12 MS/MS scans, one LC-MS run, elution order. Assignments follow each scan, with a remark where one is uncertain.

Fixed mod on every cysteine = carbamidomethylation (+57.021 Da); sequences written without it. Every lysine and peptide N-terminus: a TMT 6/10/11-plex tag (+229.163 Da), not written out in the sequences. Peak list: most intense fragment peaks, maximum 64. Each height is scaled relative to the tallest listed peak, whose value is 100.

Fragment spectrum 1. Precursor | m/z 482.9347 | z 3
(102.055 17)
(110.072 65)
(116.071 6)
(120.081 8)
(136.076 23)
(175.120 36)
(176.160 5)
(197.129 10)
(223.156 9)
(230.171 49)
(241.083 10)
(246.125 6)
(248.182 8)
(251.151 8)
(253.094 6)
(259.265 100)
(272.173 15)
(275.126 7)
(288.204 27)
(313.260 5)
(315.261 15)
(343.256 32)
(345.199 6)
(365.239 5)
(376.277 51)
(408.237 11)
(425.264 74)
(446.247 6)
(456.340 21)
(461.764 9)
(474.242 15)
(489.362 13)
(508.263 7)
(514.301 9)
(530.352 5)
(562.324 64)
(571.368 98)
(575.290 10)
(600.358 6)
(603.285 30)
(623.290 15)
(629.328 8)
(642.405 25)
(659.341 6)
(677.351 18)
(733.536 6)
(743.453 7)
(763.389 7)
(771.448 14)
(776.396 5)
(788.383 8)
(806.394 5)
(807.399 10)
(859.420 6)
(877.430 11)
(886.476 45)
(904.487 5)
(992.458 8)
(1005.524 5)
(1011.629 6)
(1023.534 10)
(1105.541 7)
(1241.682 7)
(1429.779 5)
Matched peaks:
376.277 → y1
489.362 → y2
345.199 → b1
474.242 → b2
603.285 → b3
446.247 → a2
575.290 → a3
102.055 → imm(E)
230.171 → whole tag
Proposed peptide: DEEPEQIK at M+1, 60%

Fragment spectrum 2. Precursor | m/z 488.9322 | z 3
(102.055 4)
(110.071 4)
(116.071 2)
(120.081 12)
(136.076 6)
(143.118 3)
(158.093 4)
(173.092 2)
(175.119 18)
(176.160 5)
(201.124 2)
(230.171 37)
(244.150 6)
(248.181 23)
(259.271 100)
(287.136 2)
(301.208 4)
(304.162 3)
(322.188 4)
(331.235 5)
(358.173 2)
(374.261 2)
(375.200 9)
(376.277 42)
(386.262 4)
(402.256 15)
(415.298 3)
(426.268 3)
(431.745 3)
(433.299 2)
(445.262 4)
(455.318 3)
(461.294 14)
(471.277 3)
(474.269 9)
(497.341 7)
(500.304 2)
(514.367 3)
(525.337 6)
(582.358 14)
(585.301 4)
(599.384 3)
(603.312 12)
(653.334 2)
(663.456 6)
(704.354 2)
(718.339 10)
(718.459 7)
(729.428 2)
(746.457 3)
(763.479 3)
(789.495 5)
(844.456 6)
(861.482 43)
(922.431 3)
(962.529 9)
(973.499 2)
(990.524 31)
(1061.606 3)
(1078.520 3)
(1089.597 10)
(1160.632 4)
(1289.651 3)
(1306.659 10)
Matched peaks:
175.119 → y1
304.162 → y2
375.200 → y3
474.269 → y4
603.312 → y5
718.339 → y6
922.431 → y8
1078.520 → y10
599.384 → b4
746.457 → b5
861.482 → b6
990.524 → b7
1089.597 → b8
1160.632 → b9
158.093 → y1-NH3
287.136 → y2-NH3
358.173 → y3-NH3
585.301 → y5-H2O
426.268 → b2-NH3
525.337 → b3-NH3
582.358 → b4-NH3
729.428 → b5-NH3
844.456 → b6-NH3
973.499 → b7-NH3
415.298 → a2
514.367 → a3
718.459 → a5
962.529 → a7
102.055 → imm(E)
120.081 → imm(F)
230.171 → whole tag
Proposed peptide: RGVGFDEVAER at M+1, 99%

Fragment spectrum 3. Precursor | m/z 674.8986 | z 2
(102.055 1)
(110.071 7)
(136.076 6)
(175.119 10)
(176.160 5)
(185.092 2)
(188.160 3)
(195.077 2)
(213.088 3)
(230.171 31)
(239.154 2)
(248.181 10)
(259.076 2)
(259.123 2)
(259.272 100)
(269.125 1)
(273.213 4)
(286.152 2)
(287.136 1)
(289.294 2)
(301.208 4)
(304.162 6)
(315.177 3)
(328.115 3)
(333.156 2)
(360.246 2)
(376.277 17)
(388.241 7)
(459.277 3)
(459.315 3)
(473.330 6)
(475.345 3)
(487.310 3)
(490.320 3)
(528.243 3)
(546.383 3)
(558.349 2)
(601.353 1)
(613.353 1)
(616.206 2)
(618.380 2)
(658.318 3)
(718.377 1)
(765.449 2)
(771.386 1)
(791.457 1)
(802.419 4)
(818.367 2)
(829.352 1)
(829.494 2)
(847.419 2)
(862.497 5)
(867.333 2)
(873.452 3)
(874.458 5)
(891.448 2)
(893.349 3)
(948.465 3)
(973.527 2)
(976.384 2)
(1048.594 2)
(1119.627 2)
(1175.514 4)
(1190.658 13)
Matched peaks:
376.277 → y1
475.345 → y2
546.383 → y3
301.208 → b1
388.241 → b2
487.310 → b3
558.349 → b4
802.419 → b6
873.452 → b7
273.213 → a1
360.246 → a2
459.315 → a3
102.055 → imm(E)
230.171 → whole tag
874.458 → b7 iso1
Proposed peptide: ASVADEAVK at M+1, 99%

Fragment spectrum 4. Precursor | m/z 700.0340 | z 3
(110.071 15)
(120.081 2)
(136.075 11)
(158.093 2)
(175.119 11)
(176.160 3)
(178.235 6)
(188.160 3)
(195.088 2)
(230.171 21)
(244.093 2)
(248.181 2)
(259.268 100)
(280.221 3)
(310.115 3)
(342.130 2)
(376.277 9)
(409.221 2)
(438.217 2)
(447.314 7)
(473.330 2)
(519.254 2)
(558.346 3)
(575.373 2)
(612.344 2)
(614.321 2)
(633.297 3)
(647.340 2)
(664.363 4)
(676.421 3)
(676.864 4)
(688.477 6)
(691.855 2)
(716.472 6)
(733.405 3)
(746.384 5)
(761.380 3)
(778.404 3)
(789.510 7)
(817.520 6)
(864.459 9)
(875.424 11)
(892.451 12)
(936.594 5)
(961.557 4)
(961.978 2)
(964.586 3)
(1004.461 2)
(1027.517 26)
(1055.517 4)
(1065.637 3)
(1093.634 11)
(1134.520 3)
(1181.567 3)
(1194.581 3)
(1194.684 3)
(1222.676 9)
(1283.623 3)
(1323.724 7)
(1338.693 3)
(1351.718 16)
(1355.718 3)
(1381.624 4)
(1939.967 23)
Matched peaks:
175.119 → y1
519.254 → y4
633.297 → y5
746.384 → y6
875.424 → y7
438.217 → y7++
1004.461 → y8
1381.624 → y11
716.472 → b2
817.520 → b3
964.586 → b4
1093.634 → b5
1222.676 → b6
1351.718 → b7
158.093 → y1-NH3
688.477 → a2
936.594 → a4
1065.637 → a5
1194.684 → a6
1323.724 → a7
120.081 → imm(F)
230.171 → whole tag
Proposed peptide: KETFEEEINQSER at M+1, 99%

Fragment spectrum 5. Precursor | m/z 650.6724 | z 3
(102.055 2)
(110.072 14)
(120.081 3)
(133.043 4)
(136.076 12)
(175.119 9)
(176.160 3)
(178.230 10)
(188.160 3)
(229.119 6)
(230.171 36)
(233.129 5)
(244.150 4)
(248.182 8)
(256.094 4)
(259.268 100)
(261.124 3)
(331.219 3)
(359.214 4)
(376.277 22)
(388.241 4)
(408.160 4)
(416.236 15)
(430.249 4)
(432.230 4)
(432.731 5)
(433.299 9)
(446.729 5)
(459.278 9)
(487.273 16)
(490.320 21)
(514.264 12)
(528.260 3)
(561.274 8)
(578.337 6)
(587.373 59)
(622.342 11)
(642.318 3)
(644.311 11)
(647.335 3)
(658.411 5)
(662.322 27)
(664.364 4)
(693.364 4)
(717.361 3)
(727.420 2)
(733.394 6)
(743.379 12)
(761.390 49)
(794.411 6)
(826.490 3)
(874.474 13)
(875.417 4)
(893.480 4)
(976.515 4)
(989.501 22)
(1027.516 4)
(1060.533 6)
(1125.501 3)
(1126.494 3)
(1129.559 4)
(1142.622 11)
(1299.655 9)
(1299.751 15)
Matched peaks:
376.277 → y1
433.299 → y2
490.320 → y3
587.373 → y4
658.411 → y5
432.230 → b2
561.274 → b3
662.322 → b4
761.390 → b5
874.474 → b6
989.501 → b7
1060.533 → b8
644.311 → b4-H2O
743.379 → b5-H2O
733.394 → a5
102.055 → imm(E)
133.043 → imm(C(cam))
230.171 → whole tag
Proposed peptide: SDETVLDACAAPGGK at M+1, 99%

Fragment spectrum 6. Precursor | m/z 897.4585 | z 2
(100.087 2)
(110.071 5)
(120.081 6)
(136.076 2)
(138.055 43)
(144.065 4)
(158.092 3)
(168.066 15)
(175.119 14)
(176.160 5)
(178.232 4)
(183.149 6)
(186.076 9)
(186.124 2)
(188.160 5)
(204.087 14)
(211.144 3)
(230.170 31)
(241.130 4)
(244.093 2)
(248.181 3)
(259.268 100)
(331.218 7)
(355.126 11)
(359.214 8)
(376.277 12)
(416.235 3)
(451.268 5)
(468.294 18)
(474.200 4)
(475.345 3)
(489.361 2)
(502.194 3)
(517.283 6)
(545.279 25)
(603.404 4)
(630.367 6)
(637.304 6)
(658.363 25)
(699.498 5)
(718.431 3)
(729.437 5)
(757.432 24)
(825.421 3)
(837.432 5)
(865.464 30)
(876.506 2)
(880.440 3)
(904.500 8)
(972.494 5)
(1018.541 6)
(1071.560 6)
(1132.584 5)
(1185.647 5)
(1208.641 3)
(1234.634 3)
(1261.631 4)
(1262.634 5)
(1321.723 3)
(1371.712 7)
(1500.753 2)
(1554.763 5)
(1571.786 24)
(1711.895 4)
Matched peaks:
175.119 → y1
359.214 → b1
416.235 → b2
545.279 → b3
658.363 → b4
757.432 → b5
904.500 → b6
1018.541 → b7
1132.584 → b8
1261.631 → b9
158.092 → y1-NH3
468.294 → y4-CH4SO
825.421 → y7-CH4SO
972.494 → y8-CH4SO
1071.560 → y9-CH4SO
331.218 → a1
517.283 → a3
630.367 → a4
729.437 → a5
876.506 → a6
120.081 → imm(F)
230.170 → whole tag
1262.634 → b9 iso1
Proposed peptide: EGELVFNNEPIM(ox)R at M+1, 98%

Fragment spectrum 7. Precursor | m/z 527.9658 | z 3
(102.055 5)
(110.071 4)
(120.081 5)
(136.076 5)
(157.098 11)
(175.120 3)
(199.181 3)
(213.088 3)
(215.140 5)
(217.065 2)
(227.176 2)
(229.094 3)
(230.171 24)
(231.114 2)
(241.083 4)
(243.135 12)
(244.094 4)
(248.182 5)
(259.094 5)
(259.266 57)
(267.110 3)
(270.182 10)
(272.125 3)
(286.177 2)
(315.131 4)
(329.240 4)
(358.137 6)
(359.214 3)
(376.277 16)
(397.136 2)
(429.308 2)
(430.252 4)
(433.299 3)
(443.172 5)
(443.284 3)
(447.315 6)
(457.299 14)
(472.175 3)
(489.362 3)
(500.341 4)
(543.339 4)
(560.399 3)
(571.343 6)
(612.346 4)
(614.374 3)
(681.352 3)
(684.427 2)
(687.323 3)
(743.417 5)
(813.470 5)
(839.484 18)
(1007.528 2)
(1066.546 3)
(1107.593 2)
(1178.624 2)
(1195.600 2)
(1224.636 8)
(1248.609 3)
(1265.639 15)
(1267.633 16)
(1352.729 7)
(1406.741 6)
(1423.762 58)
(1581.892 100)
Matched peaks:
376.277 → y1
447.315 → y2
839.484 → y5
612.346 → y9++
359.214 → b1
430.252 → b2
543.339 → b3
614.374 → b4
743.417 → b5
1007.528 → b7
1581.892 → prec
102.055 → imm(E)
230.171 → whole tag
Proposed peptide: EAIAELEQAK with a sodium ion in place of a proton (+21.982 Da); the site is not settled, 40%

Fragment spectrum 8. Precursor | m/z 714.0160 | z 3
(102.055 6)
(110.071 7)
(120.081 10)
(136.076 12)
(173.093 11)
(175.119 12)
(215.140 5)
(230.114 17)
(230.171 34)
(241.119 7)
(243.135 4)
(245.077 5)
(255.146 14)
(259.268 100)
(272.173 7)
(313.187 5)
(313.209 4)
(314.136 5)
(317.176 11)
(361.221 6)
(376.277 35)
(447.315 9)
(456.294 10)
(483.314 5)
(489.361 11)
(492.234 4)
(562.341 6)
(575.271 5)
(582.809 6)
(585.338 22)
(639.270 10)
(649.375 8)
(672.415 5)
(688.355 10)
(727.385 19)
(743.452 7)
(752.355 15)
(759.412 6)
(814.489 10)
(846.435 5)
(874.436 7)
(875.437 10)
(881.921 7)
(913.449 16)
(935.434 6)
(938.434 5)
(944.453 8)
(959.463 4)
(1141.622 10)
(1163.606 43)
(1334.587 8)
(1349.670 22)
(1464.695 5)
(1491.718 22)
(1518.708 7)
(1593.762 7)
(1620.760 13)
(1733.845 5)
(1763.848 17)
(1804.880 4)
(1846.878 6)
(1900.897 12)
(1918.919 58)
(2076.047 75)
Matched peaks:
175.119 → y1
272.173 → y2
456.294 → y4
585.338 → y5
1141.622 → y10
1349.670 → y12
1464.695 → y13
1763.848 → y16
255.146 → y2-NH3
483.314 → b3-CH4SO
727.385 → b5-CH4SO
935.434 → b7-CH4SO
1491.718 → b12-CH4SO
1620.760 → b13-CH4SO
1733.845 → b14-CH4SO
1804.880 → b15-CH4SO
102.055 → imm(E)
230.171 → whole tag
Proposed peptide: M(ox)AVEDADLNITDEIAPR with a sodium ion in place of a proton (+21.982 Da); the site is not settled, 40%

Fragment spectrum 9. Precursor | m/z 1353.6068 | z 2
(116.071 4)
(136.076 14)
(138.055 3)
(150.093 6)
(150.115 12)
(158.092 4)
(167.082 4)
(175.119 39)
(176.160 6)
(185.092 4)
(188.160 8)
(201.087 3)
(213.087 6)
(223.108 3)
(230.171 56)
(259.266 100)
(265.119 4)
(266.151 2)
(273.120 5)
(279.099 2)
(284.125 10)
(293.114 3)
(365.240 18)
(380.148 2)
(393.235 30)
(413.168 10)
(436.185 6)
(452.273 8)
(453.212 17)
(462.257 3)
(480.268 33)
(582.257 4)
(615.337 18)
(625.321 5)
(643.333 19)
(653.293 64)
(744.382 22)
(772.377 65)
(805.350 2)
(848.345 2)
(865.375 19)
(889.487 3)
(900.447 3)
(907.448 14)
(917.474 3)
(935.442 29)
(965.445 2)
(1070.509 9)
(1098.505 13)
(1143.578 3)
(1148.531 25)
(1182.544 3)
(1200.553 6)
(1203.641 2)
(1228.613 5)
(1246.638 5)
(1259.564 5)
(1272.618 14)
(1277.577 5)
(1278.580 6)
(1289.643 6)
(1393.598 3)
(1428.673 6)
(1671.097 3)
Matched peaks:
175.119 → y1
453.212 → y3
582.257 → y4
653.293 → y5
865.375 → y7
1148.531 → y10
1277.577 → y11
393.235 → b1
480.268 → b2
643.333 → b3
772.377 → b4
935.442 → b5
1098.505 → b6
158.092 → y1-NH3
273.120 → y2-NH3
436.185 → y3-NH3
848.345 → y7-NH3
1259.564 → y11-H2O
462.257 → b2-H2O
625.321 → b3-H2O
365.240 → a1
452.273 → a2
615.337 → a3
744.382 → a4
907.448 → a5
1070.509 → a6
167.082 → int(PS-H2O)
185.092 → int(PS)
201.087 → int(AE)
213.087 → int(PD)
265.119 → int(YT)
279.099 → int(YD)
284.125 → int(PDA)
293.114 → int(YE)
380.148 → int(SYE)
413.168 → int(PDAE)
136.076 → imm(Y)
230.171 → whole tag
1278.580 → y11 iso1
Proposed peptide: YSYEYYTLDEPSVPDAEYDR at M+2, 99%

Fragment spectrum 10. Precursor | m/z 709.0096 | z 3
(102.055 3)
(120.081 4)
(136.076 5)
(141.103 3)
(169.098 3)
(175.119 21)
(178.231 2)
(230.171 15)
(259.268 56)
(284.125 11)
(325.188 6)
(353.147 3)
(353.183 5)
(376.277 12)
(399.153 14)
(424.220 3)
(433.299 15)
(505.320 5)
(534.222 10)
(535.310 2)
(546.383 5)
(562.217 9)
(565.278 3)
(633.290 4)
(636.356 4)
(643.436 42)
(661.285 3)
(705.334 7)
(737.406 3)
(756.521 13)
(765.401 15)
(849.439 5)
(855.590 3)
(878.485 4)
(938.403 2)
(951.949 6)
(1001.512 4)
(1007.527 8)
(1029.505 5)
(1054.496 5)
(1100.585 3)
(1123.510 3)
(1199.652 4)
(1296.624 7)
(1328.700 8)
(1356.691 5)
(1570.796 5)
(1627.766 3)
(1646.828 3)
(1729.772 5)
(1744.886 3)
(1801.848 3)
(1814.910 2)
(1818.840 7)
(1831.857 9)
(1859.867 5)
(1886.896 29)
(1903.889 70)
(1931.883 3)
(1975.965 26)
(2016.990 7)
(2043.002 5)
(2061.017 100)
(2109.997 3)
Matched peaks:
175.119 → y1
565.278 → y4
535.310 → b3
636.356 → b4
765.401 → b5
878.485 → b6
1029.505 → b7
1356.691 → b10
705.334 → y6-CH4SO
1296.624 → y11-CH4SO
1627.766 → y14-CH4SO
1818.840 → b14-NH3
1886.896 → b15-CH4SO
737.406 → a5
1001.512 → a7
1328.700 → a10
102.055 → imm(E)
120.081 → imm(F)
230.171 → whole tag
Proposed peptide: GFTTELEVVEGM(ox)QFDR, carrying a sodium ion in place of a proton (+21.982 Da) at an undetermined site, 40%

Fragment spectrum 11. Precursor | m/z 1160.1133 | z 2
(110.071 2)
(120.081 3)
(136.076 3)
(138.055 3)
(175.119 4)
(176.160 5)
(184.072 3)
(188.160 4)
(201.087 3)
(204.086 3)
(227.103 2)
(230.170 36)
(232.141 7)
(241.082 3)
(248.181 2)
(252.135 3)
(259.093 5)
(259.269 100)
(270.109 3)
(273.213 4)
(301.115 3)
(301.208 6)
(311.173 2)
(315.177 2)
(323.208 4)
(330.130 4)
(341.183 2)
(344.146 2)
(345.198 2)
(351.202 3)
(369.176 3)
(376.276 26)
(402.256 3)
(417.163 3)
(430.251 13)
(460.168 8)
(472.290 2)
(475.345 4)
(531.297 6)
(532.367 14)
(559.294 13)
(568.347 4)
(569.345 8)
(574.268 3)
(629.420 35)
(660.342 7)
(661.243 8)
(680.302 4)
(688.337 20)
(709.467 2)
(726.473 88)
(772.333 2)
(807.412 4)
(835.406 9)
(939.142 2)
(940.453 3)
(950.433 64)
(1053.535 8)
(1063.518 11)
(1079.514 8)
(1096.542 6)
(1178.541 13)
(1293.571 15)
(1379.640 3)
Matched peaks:
376.276 → y1
475.345 → y2
532.367 → y3
629.420 → y4
726.473 → y5
301.208 → b1
430.251 → b2
559.294 → b3
688.337 → b4
835.406 → b5
950.433 → b6
1063.518 → b7
1178.541 → b8
1293.571 → b9
273.213 → a1
402.256 → a2
531.297 → a3
660.342 → a4
807.412 → a5
241.082 → int(EE-H2O)
252.135 → int(PPG)
259.093 → int(EE)
344.146 → int(DLN(deam))
351.202 → int(VPPG)
120.081 → imm(F)
230.170 → whole tag
Proposed peptide: AEEEFDLN(deam)DLSVPPGVK at M+1, 90%

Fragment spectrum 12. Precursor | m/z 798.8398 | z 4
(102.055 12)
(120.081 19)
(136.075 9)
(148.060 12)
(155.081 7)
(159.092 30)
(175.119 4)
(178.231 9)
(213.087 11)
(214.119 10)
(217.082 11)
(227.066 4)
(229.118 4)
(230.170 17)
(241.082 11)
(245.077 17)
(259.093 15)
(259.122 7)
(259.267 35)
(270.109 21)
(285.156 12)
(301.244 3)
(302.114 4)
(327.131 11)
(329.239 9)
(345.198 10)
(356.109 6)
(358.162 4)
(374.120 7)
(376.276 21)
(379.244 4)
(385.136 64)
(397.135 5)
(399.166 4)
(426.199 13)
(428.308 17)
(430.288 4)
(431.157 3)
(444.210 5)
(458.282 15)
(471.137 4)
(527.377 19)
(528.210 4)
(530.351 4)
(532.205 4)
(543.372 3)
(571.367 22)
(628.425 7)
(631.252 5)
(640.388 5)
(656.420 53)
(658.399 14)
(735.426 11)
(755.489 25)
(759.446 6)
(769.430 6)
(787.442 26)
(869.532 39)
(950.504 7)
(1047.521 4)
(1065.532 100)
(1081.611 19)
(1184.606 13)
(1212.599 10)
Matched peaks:
148.060 → y1
329.239 → b1
428.308 → b2
527.377 → b3
656.420 → b4
755.489 → b5
869.532 → b6
1081.611 → b8
259.093 → y2-H2O
374.120 → y3-H2O
301.244 → a1
628.425 → a4
327.131 → int(NPD)
358.162 → int(DEL)
399.166 → int(PDW)
426.199 → int(VNPD)
431.157 → int(DWE)
528.210 → int(PDWE)
102.055 → imm(E)
159.092 → imm(W)
230.170 → whole tag
Proposed peptide: VVVEVNPDWEEDDEEDWEDELDEE, 90%

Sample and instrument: Sample from Bacillus subtilis PY79. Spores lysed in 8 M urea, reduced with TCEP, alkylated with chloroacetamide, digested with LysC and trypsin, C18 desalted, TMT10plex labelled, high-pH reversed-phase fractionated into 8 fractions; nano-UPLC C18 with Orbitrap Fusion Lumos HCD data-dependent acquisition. Conditions of this sample: strain: PY79; material: mature spores; extract: high pH reversed-phase peptide fraction; fraction: 1. Proteolytic enzyme: trypsin.